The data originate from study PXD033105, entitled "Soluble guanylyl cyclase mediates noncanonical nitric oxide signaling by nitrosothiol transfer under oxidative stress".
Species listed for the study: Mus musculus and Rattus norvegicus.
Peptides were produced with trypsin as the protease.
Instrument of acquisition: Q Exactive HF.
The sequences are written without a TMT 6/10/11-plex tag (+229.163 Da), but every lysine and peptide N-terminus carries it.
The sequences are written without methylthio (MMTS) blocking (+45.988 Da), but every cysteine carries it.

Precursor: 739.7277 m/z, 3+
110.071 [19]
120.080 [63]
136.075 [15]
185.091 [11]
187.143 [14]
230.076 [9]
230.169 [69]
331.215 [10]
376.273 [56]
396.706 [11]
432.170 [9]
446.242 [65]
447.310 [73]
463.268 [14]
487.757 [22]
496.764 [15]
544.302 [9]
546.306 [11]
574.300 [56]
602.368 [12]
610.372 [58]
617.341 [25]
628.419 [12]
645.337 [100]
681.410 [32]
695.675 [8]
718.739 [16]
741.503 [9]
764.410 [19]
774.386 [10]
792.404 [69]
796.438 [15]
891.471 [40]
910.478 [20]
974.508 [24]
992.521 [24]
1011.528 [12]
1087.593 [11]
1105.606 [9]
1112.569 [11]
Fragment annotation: 120.080 [Imm-F], 136.075 [Imm-Y], 230.076 [int(ND)], 230.169 [intact tag], 331.215 [b1], 376.273 [y1], 432.170 [int(TTND)], 446.242 [b2], 447.310 [y2], 546.306 [a3], 574.300 [b3], 610.372 [y3], 617.341 [a4], 645.337 [b4], 681.410 [y4], 764.410 [a5], 792.404 [b5], 796.438 [y5], 891.471 [b6], 910.478 [y6], 974.508 [b7-H2O], 992.521 [b7], 1011.528 [y7], 1087.593 [b8-H2O], 1105.606 [b8], 1112.569 [y8]
Peptide call: TDQAFVTLTTNDAYAK (99%)
Calculated monoisotopic mass: 2216.1731 Da
Error: -5.3 ppm
Share of listed intensity explained: 83%
Backbone bonds with an ion: 15 of 15
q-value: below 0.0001
Neutral mass: 2216.161 Da